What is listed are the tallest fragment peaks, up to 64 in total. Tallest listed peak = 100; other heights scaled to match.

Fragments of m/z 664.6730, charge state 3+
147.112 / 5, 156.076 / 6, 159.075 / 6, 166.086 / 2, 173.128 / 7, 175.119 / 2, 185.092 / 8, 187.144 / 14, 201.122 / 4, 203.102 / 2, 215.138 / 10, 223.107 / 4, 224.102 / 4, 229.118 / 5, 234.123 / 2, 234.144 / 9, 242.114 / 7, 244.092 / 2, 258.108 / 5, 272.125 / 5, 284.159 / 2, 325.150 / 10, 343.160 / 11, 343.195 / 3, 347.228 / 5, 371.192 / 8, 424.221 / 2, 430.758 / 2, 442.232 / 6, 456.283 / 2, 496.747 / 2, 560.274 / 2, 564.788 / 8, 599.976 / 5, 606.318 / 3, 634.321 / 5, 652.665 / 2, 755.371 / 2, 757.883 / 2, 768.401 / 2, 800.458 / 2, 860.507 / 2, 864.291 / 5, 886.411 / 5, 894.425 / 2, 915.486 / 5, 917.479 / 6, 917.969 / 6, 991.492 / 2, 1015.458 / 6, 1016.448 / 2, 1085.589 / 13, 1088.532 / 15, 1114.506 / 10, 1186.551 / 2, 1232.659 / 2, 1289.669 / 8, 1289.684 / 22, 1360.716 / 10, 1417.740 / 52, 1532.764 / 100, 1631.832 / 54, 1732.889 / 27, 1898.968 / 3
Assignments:
147.112: y1
234.144: y2
347.228: y3
800.458: y7
915.486: y8
1085.589: y10
1232.659: y11
1289.684: y12
1360.716: y13
1417.740: y14
1532.764: y15
1631.832: y16
1732.889: y17
159.075: b2
757.883: y15-H2O++
242.114: b3-H2O
343.160: b4-H2O
442.232: b5-H2O
173.128: internal TV-CO
185.092: internal TT-H2O
201.122: internal TV
203.102: internal TT
229.118: internal ID
244.092: internal DGA
272.125: internal VDG
Peptide: GTTTVDGAGFGIDRPAELSK 0.99
Modifications: none | Formula: C85H138N24O31 | Calculated monoisotopic mass: 1990.9960 Da | Explained intensity: 67% | Protein: SURP and G-patch domain-containing protein 1 (SUGP1, Q8IWZ8) | Position in protein: 595-614 | Taxon: Homo sapiens | Precursor neutral mass: 1990.997 Da

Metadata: The sample is from Homo sapiens. The sample: strain: HCT116; material: cells; treatment: doxorubicin and biotin; dose: doxorubicin 1 µM; biotin 50 µM; time: 24 h; medium: McCoy's 5A with dialyzed FBS; extract: streptavidin enrichment of biotinylated proteins. The protease used was trypsin. Instrument = Q Exactive. Fragments with a clear isotope pattern were recalculated as singly charged ions.